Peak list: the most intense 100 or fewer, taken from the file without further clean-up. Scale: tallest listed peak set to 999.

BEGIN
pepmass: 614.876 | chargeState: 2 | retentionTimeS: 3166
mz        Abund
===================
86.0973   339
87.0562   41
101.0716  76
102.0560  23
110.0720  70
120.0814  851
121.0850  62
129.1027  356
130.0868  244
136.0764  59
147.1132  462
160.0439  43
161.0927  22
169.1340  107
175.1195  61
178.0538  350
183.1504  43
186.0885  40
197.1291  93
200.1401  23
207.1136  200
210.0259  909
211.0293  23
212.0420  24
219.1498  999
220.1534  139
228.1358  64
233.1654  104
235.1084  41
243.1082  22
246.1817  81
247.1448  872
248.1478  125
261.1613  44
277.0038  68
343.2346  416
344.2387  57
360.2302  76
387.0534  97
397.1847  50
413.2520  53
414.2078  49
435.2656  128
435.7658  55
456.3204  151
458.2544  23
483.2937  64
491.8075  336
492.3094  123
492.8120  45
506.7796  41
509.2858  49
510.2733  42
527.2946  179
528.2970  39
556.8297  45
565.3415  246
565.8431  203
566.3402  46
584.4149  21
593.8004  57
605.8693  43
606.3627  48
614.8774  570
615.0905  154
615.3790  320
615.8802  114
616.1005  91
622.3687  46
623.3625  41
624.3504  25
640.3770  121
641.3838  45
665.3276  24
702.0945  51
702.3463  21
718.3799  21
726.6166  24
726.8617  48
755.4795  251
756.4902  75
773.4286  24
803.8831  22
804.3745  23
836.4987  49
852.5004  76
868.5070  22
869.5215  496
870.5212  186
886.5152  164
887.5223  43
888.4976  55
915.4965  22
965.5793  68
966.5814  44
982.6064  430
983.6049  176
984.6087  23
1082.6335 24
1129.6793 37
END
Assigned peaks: 219.1498 (a2), 247.1448 (b2), 120.0814 (imm F), 614.8774 (p 2+), 869.5215 (y8), 147.1132 (y1), 982.6064 (y9), 343.2346 (y3), 129.1027 (y1-H2O), 86.0973 (imm L/I), 491.8075 (y9 2+), 615.3790 (p 2+ isotope), 755.4795 (y7), 565.3415 (y10 2+), 130.0868 (y1-NH3), 565.8431 (y10 2+ isotope), 870.5212 (y8 isotope), 983.6049 (y9 isotope), 886.5152 (b8), 456.3204 (y4), 220.1534 (a2 isotope), 435.2656 (y8 2+), 248.1478 (b2 isotope), 492.3094 (y9 2+ isotope), 615.8802 (p 2+ 2nd isotope), 169.1340 (internal PV-CO), 233.1654 (internal FL-CO), 197.1291 (internal PV), 246.1817 (y2), 852.5004 (y8-NH3), 360.2302 (b3), 965.5793 (y9-NH3), 483.2937 (y9-NH3 2+), 228.1358 (internal LN), 121.0850 (imm F isotope), 344.2387 (y3 isotope), 435.7658 (y8 2+ isotope), 413.2520 (internal GNKL), 414.2078 (internal NGNK), 606.3627 (p-NH3 2+), 566.3402 (y10 2+ 2nd isotope), 492.8120 (y9 2+ 2nd isotope), 556.8297 (y10-NH3 2+), 261.1613 (internal FL), 966.5814 (y9-NH3 isotope), 605.8693 (p-H2O 2+), 887.5223 (b8 isotope), 87.0562 (imm N), 1129.6793 (y10), 773.4286 (b7), 1082.6335 (b10), 984.6087 (y9 2nd isotope), 200.1401 (internal LN-CO), 868.5070 (b8-H2O), 584.4149 (y5)
Likeliest peptide: VFLNGNKLPVK
Confidence: secure
Modifications: none
Elemental formula: C58H97N15O14
Calculated mass: 1227.7339 Da
Explained intensity: 74%
Cleavages seen: 9 of 10
Protein: DNA topoisomerase 2-alpha (TOP2A, P11388)
Residues: 255-265
Neutral mass: 1227.737 Da
Order taken from the database: G5-N6

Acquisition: Sample origin: Homo sapiens. Experimental condition: treatment: SP1 motif DNA; method: label-free; reduction/alkylation: DTT and iodoacetamide. The protease used was trypsin. Fragmented using HCD.